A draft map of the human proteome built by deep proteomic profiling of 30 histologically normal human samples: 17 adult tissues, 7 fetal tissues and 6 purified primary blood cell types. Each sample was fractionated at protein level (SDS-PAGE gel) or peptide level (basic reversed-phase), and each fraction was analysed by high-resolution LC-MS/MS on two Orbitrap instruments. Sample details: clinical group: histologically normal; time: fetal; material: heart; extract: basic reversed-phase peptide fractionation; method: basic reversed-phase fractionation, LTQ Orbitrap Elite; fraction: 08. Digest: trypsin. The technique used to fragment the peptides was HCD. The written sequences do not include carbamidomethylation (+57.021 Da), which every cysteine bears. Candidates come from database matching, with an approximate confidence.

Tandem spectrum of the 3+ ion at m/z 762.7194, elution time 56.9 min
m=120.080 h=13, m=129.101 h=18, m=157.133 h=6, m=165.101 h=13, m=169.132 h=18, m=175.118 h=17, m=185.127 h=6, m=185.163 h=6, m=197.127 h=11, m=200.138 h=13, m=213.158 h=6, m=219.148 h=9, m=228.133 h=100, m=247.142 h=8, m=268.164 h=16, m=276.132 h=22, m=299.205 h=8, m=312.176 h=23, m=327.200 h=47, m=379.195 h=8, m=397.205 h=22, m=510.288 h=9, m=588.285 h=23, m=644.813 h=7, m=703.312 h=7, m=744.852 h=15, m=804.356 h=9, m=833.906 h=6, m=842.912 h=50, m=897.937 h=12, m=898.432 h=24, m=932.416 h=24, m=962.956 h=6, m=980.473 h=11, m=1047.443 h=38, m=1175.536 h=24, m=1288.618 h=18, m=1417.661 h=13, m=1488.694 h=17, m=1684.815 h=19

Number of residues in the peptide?
The peptide has 19 residues.

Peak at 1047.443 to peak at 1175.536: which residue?
The difference is 128.093, which corresponds to lysine (K), residue mass 128.095.

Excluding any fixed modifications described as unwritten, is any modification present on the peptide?
Yes, it is modified: carbamylation on the N-terminus.

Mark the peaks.
175.118 y1, 312.176 y2, 588.285 y4, 703.312 y5, 804.356 y6, 932.416 y7, 1047.443 y8, 1175.536 y9, 1288.618 y10, 644.813 y10(2+), 1417.661 y11, 1488.694 y12, 744.852 y12(2+), 1684.815 y14, 842.912 y14(2+), 980.473 y16(2+), 228.133 b2, 327.200 b3, 833.906 y14-H2O(2+), 897.937 y15-H2O(2+), 898.432 y15-NH3(2+), 200.138 a2, 299.205 a3, 169.132 PV-CO internal, 185.163 LV-CO internal, 197.127 PV internal, 213.158 LV internal, 219.148 VF-CO internal, 247.142 VF internal, 268.164 PVA internal, 276.132 FQ internal, 397.205 PVAE internal, 510.288 PVAEL internal, 120.080 immonium F

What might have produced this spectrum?
* (carb)-ALVFQPVAELKDQTDFEHR, 0.99

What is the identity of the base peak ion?
mz=228.133; ion=b2; description=the first 2 residues (AL), charge 1+

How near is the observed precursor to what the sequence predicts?
The deviation from the calculated m/z of 762.7220 is -3.4 ppm.

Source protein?
ATP-dependent 6-phosphofructokinase, muscle type (PFKM, P08237), residues 717 to 735.